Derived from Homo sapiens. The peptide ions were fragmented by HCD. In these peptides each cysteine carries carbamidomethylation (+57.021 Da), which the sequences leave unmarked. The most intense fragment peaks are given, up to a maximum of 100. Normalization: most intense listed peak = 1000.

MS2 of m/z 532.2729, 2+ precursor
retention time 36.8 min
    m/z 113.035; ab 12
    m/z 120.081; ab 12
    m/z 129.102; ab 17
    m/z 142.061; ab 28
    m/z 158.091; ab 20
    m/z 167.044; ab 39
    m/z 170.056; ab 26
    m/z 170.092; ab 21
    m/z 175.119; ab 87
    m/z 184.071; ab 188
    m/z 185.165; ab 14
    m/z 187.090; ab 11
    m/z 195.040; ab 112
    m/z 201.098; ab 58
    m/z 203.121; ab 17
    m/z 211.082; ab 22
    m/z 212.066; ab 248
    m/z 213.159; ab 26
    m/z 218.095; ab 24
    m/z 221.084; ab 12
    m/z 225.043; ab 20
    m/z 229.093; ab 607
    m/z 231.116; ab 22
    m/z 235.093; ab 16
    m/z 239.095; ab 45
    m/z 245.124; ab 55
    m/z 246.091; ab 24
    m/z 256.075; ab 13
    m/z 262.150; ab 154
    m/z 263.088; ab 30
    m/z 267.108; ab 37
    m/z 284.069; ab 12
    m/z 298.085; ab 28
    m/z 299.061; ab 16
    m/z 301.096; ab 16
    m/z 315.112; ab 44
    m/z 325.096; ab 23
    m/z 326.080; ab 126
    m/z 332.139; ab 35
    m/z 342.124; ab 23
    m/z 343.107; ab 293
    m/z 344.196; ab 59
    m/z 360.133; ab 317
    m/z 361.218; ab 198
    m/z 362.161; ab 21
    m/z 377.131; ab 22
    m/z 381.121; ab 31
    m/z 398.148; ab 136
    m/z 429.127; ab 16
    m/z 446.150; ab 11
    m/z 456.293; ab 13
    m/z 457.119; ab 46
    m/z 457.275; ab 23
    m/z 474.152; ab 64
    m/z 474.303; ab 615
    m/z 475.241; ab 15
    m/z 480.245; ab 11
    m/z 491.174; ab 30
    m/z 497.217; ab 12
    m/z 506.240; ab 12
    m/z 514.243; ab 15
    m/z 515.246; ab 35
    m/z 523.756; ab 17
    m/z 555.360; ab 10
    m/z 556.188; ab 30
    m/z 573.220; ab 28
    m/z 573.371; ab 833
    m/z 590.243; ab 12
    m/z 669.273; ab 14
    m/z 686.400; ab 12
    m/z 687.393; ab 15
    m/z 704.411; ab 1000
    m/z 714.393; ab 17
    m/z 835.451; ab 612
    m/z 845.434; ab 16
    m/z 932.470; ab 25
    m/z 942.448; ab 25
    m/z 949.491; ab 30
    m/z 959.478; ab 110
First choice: NNMMVLVSR, probability 0.99
Matched intensity: 79% | Cleavages seen: 8 of 8 | Protein: StAR-related lipid transfer protein 7, mitochondrial (STARD7, Q9NQZ5) | Taxon: Homo sapiens | Residues the ladder does not order: none
Fragment assignments:
- y1, 175.119
- y2, 262.150
- y3, 361.218
- y4, 474.303
- y5, 573.371
- y6, 704.411
- y7, 835.451
- y8, 949.491
- b2, 229.093
- b3, 360.133
- b4, 491.174
- b5, 590.243
- y1-NH3, 158.091
- y2-NH3, 245.124
- y3-NH3, 344.196
- y4-H2O, 456.293
- y4-NH3, 457.275
- y5-H2O, 555.360
- y6-H2O, 686.400
- y8-NH3, 932.470
- b2-H2O, 211.082
- b2-NH3, 212.066
- b3-H2O, 342.124
- b3-NH3, 343.107
- b5-NH3, 573.220
- a2, 201.098
- a3, 332.139
- precursor-NH3++, 523.756
- internal-VL-CO, 185.165
- internal-MV-CO, 203.121
- internal-VL, 213.159
- internal-NM-CO, 218.095
- internal-MV, 231.116
- internal-MM-CO, 235.093
- internal-NM, 246.091
- internal-MM, 263.088
- internal-NMM, 377.131
- internal-MMVL, 475.241